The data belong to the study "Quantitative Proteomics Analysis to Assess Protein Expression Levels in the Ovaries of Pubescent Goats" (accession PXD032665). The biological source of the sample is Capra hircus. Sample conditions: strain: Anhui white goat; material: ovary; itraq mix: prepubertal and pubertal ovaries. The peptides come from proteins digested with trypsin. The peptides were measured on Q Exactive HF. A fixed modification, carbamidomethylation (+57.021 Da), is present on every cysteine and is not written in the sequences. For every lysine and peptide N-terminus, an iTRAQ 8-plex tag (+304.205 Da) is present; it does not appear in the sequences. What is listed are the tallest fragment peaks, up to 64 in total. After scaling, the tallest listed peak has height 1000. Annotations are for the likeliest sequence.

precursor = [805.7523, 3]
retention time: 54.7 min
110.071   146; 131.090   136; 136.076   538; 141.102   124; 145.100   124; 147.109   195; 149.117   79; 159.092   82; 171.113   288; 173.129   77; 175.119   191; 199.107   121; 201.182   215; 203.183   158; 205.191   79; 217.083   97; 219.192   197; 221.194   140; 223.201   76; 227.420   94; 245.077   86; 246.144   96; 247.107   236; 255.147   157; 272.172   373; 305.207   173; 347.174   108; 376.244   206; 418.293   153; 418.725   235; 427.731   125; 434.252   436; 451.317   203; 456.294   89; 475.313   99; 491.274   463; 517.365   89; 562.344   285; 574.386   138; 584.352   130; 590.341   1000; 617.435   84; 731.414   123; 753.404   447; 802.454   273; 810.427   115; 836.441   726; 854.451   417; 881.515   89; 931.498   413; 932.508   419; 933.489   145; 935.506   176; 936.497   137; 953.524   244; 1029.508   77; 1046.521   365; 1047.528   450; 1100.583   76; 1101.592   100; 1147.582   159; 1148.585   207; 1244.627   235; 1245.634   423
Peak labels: 175.119 -> y1 +R; 272.172 -> y2 +P; 456.294 -> y4 +AL; 584.352 -> y5 +Q; 731.414 -> y6 +F; 802.454 -> y7 +A; 931.498 -> y8 +E; 1046.521 -> y9 +N[Deamidated]; 1147.582 -> y10 +T; 1244.627 -> y11 +P; 434.252 -> b1 +E; 491.274 -> b2 +G; 590.341 -> b3 +V; 753.404 -> b4 +Y; 854.451 -> b5 +T; 953.524 -> b6 +V; 1100.583 -> b7 +F; 255.147 -> y2-NH3; 1029.508 -> y9-NH3; 836.441 -> b5-H2O; 935.506 -> b6-H2O; 562.344 -> a3; 171.113 -> internal PT-CO; 199.107 -> internal PT; 217.083 -> internal TN[Deamidated]; 245.077 -> internal N[Deamidated]E; 136.076 -> imm Y; 932.508 -> y8+i; 1047.528 -> y9+i; 1101.592 -> b7+i; 1148.585 -> y10+i
Peptide matches:
1. EGVYTVFAPTN[Deamidated]EAFQALPR 99%
Modifications: deamidation on N11
Chemical formula: C104[13C]7H167N26[15N]O33
Theoretical neutral mass: 2414.2425 Da
Precursor mass error: -3.1 ppm
Matched intensity: 66%
Bond coverage: 17 of 18
Protein's organism: Capra hircus
Order not fixed by the main ion series: A16-L17